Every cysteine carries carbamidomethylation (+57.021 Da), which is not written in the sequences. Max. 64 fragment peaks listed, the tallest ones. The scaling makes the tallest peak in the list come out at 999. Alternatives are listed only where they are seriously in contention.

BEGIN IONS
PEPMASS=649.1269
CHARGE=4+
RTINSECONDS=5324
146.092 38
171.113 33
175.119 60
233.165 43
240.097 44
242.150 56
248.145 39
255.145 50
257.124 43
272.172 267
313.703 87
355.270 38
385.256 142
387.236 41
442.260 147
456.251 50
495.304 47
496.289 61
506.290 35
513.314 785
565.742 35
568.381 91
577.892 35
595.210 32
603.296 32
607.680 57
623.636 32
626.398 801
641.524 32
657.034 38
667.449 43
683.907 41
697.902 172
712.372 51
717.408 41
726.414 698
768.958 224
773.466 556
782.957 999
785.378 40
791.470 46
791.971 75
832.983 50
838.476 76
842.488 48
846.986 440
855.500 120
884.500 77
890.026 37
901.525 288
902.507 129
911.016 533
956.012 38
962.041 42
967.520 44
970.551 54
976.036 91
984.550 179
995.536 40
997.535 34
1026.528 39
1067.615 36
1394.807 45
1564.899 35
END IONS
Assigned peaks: {"175.119": "y1", "272.172": "y2", "385.256": "y3", "513.314": "y4", "626.398": "y5", "313.703": "y5++", "773.466": "y6", "387.236": "y6++", "901.525": "y7", "355.270": "b3", "568.381": "b5", "667.449": "b6", "1394.807": "b12", "697.902": "b12++", "726.414": "b13++", "1564.899": "b14", "782.957": "b14++", "846.986": "b15++", "911.016": "b16++", "607.680": "b16+++", "984.550": "b17++", "255.145": "y2-NH3", "495.304": "y4-H2O", "496.289": "y4-NH3", "884.500": "y7-NH3", "832.983": "y14-H2O++", "717.408": "b13-H2O++", "838.476": "b15-NH3++", "902.507": "b16-NH3++", "976.036": "b17-NH3++", "171.113": "internal GL", "242.150": "internal LQ", "257.124": "internal QQ"}
Proposed peptide: KLINVVDELRDVGLQQFIQLPR
Probability: 99%
Mods: none; Formula: C117H197N33O33; Theoretical neutral mass: 2592.4752 Da; Precursor error: +1.3 ppm; Explained intensity: 81%; Bond coverage: 13 of 21; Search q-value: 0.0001; From protein: Dynamin-related protein DRPB (DRPB, A0A125YT62); Location: 41-62; Organism: Toxoplasma gondii; Neutral mass: 2592.478 Da

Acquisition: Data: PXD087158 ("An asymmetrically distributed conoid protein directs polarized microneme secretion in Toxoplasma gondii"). Organism of origin: Toxoplasma gondii ME49. Sample conditions: extract: streptavidin enrichment of biotinylated proteins, in-gel tryptic digest. Proteolysis: trypsin.